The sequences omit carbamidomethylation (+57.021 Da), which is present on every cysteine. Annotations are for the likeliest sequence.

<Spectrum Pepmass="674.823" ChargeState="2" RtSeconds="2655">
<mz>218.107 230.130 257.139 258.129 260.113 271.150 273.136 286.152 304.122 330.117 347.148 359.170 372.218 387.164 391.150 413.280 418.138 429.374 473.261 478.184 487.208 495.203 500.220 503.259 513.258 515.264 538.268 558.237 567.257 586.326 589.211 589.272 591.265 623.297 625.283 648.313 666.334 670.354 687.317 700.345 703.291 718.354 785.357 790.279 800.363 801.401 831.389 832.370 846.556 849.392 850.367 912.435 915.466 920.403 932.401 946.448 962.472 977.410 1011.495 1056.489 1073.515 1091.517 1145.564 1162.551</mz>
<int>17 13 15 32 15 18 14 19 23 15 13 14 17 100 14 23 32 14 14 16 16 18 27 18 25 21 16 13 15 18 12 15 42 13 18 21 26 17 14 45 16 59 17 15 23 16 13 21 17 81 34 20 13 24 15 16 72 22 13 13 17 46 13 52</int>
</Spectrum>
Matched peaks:
372.218: y3 +QPK
503.259: y4 +M
718.354: y6 +TN
849.392: y7 +M
962.472: y8 +I
1091.517: y9 +E
1162.551: y10 +A
387.164: b3 +WAE
977.410: b8
700.345: y6-H2O
831.389: y7-H2O
832.370: y7-NH3
1073.515: y9-H2O
230.130: a2
359.170: a3
Call: WAEIMTNMQPK, probability 0.99
Chemical formula: C59H93N15O17S2; Cleavages seen: 7 of 10

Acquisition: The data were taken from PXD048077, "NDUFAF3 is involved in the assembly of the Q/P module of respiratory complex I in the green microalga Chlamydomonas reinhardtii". Origin (species): Chlamydomonas reinhardtii. The sample: material: purified mitochondria; extract: immunoprecipitation eluate. Peptides were produced with trypsin as the protease. These spectra were measured on Q Exactive.